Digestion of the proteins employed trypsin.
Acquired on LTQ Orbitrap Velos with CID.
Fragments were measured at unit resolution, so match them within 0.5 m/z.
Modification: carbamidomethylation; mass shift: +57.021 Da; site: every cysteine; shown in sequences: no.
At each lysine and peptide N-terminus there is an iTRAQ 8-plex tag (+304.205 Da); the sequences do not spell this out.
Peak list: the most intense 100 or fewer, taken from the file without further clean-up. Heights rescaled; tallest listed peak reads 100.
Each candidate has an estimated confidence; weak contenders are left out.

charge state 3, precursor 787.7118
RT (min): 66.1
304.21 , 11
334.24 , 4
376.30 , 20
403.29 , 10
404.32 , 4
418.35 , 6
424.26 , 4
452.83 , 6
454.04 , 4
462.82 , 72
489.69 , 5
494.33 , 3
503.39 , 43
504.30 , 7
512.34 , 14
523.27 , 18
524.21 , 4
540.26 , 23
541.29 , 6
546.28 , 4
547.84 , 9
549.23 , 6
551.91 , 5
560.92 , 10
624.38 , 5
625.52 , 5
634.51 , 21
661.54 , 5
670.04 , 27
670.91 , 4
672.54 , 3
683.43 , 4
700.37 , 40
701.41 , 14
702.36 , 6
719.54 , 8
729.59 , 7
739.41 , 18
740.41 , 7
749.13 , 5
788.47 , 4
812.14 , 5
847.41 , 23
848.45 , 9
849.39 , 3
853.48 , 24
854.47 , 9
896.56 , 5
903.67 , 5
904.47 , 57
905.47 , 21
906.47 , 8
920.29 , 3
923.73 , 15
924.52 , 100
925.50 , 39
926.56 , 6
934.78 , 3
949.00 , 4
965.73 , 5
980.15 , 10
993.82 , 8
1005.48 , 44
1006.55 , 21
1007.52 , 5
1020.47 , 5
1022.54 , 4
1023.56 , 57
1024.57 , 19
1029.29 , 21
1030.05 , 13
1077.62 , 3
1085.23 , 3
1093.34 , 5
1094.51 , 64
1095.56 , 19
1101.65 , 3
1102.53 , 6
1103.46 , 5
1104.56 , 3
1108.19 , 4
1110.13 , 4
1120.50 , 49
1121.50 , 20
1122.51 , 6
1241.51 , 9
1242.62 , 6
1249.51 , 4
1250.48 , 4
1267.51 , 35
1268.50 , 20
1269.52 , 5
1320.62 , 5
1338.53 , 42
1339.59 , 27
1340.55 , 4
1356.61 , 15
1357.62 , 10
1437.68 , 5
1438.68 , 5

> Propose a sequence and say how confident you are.
AFTDNAVAFDTGFCHVER
Confidence in the match: near certain
Not ruled out: n/a

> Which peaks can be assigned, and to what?
924.52 b6, 462.82 b6 2+, 904.47 y7, 1023.56 b7, 1120.50 y9, 1005.48 y8, 503.39 y8 2+, 1338.53 y11, 700.37 y5, 925.50 b6 13C, 1267.51 y10, 1339.59 y11 13C, 670.04 y11 2+ or b10-H2O 2+, 853.48 b5, 540.26 y4, 847.41 y6, 634.51 y10 2+, 905.47 y7 13C, 1121.50 y9 13C, 1268.50 y10 13C, 376.30 b1, 1024.57 b7 13C, 739.41 b4, 523.27 b2 or y4-NH3, 1356.61 b10, 512.34 b7 2+, 701.41 y5 13C, 304.21 y2, 1357.62 b10 13C, 980.15 b15 2+, 560.92 y9 2+, 403.29 y3, 547.84 b8 2+, 854.47 b5 13C, 848.45 y6 13C, 719.54 y12 2+, 740.41 b4 13C, 1102.53 y9-H2O, 541.29 y4 13C, 1437.68 y12, 1438.68 y12 13C, 624.38 b3, 1320.62 y11-H2O, 1249.51 y10-H2O, 424.26 y6 2+, 1250.48 y10-H2O 13C, 1077.62 b8-NH3

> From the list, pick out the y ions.
y2, y3, y4, y5, y6, y7, y8, y9, y10, y11 and y12.

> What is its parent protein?
DNA repair endonuclease XPF (Ercc4, D3ZT95, Rattus norvegicus), residues 163 to 180 (other genes whose proteins hold it: 1).